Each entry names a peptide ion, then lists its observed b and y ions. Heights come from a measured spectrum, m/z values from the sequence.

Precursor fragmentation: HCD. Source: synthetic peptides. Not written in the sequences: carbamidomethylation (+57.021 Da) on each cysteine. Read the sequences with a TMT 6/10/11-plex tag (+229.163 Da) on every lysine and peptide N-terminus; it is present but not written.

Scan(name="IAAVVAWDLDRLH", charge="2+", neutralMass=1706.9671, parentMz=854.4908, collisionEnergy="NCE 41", MZ=[156.0768, 269.1608, 343.2543, 414.2914, 425.2619, 485.3285, 540.2889, 584.3969, 653.3729, 683.4653, 720.4141, 754.5024, 768.3999, 940.5817, 954.4792, 1025.5164, 1055.6086, 1124.5847, 1223.6531, 1283.7197, 1294.6902, 1365.7274], rel=[86, 15, 79, 73, 55, 100, 5, 75, 53, 44, 15, 33, 7, 3, 6, 10, 13, 11, 7, 5, 8, 18], label=["y(1)", "y(2)", "b(1)", "b(2)", "y(3)", "b(3)", "y(4)", "b(4)", "y(5)", "b(5)", "b(11)^2", "b(6)", "y(6)", "b(7)", "y(7)", "y(8)", "b(8)", "y(9)", "y(10)", "b(10)", "y(11)", "y(12)"])

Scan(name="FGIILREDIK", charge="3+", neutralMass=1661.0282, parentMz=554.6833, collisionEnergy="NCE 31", MZ=[376.2757, 377.2386, 434.2601, 445.2689, 465.3103, 489.3598, 501.8109, 529.8316, 547.3442, 558.3529, 587.3451, 604.3867, 614.8950, 643.4057, 660.4282, 733.4293, 773.5123], rel=[37, 8, 6, 2, 18, 72, 4, 6, 27, 2, 100, 20, 2, 21, 36, 27, 10], label=["y(1)", "b(1)", "b(2)", "y(5)^2", "b(6)^2", "y(2)", "y(6)^2", "b(7)^2", "b(3)", "y(7)^2", "b(8)^2", "y(3)", "y(8)^2", "y(9)^2", "b(4)", "y(4)", "b(5)"])

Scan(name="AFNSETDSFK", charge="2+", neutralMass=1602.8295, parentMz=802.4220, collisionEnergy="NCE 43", MZ=[301.2073, 376.2757, 448.2757, 523.3442, 562.3187, 610.3762, 649.3507, 725.4031, 778.3933, 826.4508, 879.4410, 955.4934, 994.4679, 1042.5254, 1081.4999, 1156.5684, 1228.5684, 1303.6367], rel=[100, 59, 40, 23, 39, 69, 20, 11, 26, 16, 7, 5, 35, 8, 8, 4, 3, 6], label=["b(1)", "y(1)", "b(2)", "y(2)", "b(3)", "y(3)", "b(4)", "y(4)", "b(5)", "y(5)", "b(6)", "y(6)", "b(7)", "y(7)", "b(8)", "y(8)", "b(9)", "y(9)"])